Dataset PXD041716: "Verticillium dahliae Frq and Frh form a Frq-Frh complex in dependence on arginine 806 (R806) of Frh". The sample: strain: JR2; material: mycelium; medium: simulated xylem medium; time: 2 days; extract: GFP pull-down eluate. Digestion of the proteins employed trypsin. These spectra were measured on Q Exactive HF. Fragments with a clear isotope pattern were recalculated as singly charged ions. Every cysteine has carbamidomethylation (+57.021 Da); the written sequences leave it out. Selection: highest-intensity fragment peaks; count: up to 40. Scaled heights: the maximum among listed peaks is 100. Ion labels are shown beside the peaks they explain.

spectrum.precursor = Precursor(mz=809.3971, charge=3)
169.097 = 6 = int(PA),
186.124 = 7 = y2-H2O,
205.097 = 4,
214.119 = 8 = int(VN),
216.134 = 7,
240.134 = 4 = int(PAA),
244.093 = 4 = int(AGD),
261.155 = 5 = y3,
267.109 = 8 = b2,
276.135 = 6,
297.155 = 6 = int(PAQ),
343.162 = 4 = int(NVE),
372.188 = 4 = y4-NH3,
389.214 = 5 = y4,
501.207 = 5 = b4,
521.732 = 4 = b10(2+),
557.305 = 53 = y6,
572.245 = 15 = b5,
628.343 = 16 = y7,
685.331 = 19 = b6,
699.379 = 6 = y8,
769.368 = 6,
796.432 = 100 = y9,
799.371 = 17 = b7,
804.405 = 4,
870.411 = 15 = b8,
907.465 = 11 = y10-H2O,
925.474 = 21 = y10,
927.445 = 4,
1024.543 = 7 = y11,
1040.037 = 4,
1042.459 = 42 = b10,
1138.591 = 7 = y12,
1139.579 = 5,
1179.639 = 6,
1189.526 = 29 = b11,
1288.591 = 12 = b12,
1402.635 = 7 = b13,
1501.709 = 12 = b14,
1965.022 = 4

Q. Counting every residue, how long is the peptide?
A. It has 24 residues.

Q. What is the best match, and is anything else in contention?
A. HEYAALNAGDFVNVEPAAPAQGGK (confidence 0.99)